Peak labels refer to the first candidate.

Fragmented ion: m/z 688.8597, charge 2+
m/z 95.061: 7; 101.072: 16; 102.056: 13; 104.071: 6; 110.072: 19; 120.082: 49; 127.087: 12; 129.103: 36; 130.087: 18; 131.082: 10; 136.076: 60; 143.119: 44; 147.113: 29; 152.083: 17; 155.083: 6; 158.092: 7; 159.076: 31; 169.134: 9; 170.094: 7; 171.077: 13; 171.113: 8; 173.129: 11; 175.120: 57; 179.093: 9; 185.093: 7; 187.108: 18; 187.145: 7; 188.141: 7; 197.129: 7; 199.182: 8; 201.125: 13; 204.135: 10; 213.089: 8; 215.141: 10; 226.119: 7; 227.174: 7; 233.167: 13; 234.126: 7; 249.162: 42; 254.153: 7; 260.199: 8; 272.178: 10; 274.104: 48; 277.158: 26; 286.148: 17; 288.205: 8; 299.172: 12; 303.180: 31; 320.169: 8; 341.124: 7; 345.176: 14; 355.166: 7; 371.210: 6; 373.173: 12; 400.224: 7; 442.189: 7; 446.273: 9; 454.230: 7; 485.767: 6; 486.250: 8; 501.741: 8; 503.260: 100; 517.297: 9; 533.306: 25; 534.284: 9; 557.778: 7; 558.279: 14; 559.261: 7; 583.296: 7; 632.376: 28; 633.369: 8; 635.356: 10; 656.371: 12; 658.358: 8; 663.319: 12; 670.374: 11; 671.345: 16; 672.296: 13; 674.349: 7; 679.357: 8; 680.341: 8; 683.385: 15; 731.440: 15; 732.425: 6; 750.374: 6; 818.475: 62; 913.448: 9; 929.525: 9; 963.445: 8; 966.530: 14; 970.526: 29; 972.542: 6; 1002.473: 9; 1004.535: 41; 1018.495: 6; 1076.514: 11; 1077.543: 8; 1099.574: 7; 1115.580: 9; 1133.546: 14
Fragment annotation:
a2 131.082
y1-NH3 158.092
b2 159.076
y1 175.120
b3 274.104
y2 288.205
a4 345.176
b4-H2O 355.166
b4 373.173
y4 446.273
y5 533.306
y6 632.376
precursor-NH3(2+) 680.341
y7 731.440
y8 818.475
y9 1004.535
Putative peptide: SADVE(+57.02)SVVSGTLR - 90%
Modified residues: carbamidomethylation on E5; Monoisotopic mass: 1375.6943 Da; Precursor error: +7.6 ppm; Order not fixed by the main ion series: S1-A2, G10-T11

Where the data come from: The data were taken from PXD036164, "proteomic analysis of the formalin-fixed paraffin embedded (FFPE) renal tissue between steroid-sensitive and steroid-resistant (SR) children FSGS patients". Organism: Homo sapiens. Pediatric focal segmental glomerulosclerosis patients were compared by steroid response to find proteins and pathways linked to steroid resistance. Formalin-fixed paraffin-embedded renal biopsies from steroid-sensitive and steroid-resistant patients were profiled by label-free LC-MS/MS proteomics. Conditions of this sample: material: kidney biopsy, formalin-fixed paraffin-embedded; clinical group: focal segmental glomerulosclerosis (children). The sample was digested using trypsin. Instrument = Q Exactive HF; fragmentation = HCD.